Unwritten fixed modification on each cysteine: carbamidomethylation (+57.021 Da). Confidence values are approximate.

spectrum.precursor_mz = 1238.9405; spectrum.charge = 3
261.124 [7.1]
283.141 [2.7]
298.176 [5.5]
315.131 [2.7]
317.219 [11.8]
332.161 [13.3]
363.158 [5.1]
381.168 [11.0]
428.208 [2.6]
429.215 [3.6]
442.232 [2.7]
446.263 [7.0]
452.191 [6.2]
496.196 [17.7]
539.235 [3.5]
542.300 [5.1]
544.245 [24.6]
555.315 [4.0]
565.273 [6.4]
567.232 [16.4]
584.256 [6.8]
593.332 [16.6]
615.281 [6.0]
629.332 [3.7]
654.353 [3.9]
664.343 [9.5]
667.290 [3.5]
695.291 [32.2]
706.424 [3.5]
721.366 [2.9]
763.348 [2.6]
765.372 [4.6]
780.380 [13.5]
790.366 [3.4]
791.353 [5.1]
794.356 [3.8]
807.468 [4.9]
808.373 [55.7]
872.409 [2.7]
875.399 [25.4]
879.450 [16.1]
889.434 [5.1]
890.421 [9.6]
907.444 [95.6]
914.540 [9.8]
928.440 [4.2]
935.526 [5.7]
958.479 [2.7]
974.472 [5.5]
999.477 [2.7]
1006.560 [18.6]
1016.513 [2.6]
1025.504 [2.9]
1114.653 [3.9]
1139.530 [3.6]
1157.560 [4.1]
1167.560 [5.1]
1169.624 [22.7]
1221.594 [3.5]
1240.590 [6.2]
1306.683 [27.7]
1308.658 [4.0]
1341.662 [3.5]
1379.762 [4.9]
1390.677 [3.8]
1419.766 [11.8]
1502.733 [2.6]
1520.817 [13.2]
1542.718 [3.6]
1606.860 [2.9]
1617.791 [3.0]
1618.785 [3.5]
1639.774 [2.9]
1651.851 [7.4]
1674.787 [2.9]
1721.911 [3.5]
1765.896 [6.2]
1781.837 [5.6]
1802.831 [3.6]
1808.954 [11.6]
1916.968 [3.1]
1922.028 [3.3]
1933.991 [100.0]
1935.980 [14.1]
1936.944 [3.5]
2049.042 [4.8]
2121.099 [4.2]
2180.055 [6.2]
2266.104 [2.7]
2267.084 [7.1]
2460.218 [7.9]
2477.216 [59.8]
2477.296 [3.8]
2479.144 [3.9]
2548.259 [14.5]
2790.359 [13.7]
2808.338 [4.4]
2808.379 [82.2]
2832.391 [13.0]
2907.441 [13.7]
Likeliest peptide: GWHDAQLVPYAPLSMDPANMTLHYAQTIFEGLK, probability 99%
Chemical formula: C170H252N42O48S2
Error: -0.4 ppm
Bonds covered: 23 of 32
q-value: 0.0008
Protein: Branched-chain-amino-acid aminotransferase (ilvE, A0ABY3YZ66)
Position in protein: 47-79
Protein's organism: Streptomyces rimosus
Observed mass: 3713.800 Da
Marked peaks: {"317.219": "y3", "446.263": "y4", "593.332": "y5", "807.468": "y7", "935.526": "y8", "1006.560": "y9", "1169.624": "y10", "1306.683": "y11", "1419.766": "y12", "1520.817": "y13", "1651.851": "y14", "1765.896": "y15", "1933.991": "y17", "2180.055": "y19", "2267.084": "y20", "2477.216": "y22", "2548.259": "y23", "2808.379": "y25", "2907.441": "y26", "381.168": "b3", "496.196": "b4", "567.232": "b5", "695.291": "b6", "808.373": "b7", "907.444": "b8", "1167.560": "b10", "1781.837": "b16", "1916.968": "y17-NH3", "2460.218": "y22-NH3", "2790.359": "y25-H2O", "363.158": "b3-H2O", "790.366": "b7-H2O", "791.353": "b7-NH3", "889.434": "b8-H2O", "890.421": "b8-NH3", "1139.530": "b21-H2O(2+)", "539.235": "a5", "780.380": "a7", "879.450": "a8", "261.124": "int(PY)", "283.141": "int(PAN)", "298.176": "int(PLS)", "315.131": "int(DAQ)", "332.161": "int(PYA)", "429.215": "int(PYAP)", "452.191": "int(HDAQ)", "542.300": "int(PYAPL)", "544.245": "int(PLSMD)", "629.332": "int(PYAPLS)"}

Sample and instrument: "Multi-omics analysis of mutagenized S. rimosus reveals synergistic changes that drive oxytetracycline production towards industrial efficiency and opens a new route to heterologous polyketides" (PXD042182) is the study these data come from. Sampled organism(s): Streptomyces rimosus subsp. rimosus. The sample: material: cells. Digestion enzyme: trypsin. Measured on Q Exactive HF. Peaks come from MaxQuant's processed lists, in which most multiply charged fragments are given as 1+.